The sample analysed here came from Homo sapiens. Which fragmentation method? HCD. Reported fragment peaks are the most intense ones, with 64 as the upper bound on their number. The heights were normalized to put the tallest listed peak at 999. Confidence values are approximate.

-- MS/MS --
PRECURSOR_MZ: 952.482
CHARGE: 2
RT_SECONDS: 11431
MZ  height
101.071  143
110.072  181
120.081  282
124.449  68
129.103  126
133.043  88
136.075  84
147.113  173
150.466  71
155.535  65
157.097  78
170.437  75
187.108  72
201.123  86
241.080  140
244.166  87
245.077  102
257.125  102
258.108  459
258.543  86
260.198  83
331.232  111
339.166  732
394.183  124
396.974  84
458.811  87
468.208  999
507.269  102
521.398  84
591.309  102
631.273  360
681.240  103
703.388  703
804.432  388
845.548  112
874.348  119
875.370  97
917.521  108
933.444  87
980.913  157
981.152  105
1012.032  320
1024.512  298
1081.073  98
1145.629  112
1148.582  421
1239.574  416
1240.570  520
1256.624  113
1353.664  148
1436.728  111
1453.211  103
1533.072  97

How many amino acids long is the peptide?
It contains 16 residues.

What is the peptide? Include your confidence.
(pyro)-QVQEYQDLLTPVLHHT [0.99]

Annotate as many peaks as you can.
257.125  y2
394.183  y3
507.269  y4
703.388  y6
804.432  y7
917.521  y8
1145.629  y10
339.166  b3
468.208  b4
631.273  b5
874.348  b7
258.108  internal-QE
101.071  Imm-Q
110.072  Imm-H
136.075  Imm-Y